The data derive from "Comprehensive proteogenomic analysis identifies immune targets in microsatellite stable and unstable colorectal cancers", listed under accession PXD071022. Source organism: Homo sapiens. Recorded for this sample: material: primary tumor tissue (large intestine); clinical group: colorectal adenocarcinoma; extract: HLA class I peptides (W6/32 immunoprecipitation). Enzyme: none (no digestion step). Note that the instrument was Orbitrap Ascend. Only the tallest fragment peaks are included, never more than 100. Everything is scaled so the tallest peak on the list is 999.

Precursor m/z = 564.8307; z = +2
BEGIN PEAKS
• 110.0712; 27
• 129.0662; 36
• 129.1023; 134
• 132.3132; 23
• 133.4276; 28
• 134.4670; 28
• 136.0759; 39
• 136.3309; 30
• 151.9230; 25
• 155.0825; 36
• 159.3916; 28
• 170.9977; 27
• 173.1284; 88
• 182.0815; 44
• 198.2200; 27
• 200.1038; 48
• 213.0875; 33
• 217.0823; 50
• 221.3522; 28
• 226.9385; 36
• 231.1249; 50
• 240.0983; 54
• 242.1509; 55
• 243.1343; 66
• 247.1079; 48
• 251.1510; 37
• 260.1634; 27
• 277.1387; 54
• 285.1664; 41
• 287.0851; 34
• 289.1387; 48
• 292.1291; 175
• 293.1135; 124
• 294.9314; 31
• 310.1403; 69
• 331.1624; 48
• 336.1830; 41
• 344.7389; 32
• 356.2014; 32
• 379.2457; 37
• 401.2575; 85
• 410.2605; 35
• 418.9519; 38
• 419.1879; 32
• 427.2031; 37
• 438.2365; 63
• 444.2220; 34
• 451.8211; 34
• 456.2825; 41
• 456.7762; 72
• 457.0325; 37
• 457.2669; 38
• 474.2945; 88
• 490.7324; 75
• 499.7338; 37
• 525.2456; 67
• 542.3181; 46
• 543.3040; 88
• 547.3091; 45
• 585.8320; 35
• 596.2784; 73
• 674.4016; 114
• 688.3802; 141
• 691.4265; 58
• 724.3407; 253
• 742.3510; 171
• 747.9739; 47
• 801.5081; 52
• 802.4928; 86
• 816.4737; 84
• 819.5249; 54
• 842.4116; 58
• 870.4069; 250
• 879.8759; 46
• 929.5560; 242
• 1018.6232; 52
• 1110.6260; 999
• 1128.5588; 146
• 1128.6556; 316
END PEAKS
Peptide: QAIKHLKQY (prob. 60%); or QALKHLKQY (prob. 35%)
Observed mass: 1127.647 Da
Labelled peaks (first sequence):
- 110.0712: imm(H)
- 136.0759: imm(Y)
- 182.0815: y1
- 200.1038: b2
- 292.1291: y2-H2O
- 293.1135: y2-NH3
- 310.1403: y2
- 336.1830: y5-NH3(2+)
- 379.2457: int. IKH
- 401.2575: b7-H2O(2+)
- 410.2605: b7(2+)
- 438.2365: y3
- 474.2945: b8(2+)
- 674.4016: b6-NH3
- 688.3802: y5
- 691.4265: b6
- 801.5081: b7-H2O
- 802.4928: b7-NH3
- 816.4737: y6
- 819.5249: b7
- 929.5560: y7
- 1128.6556: p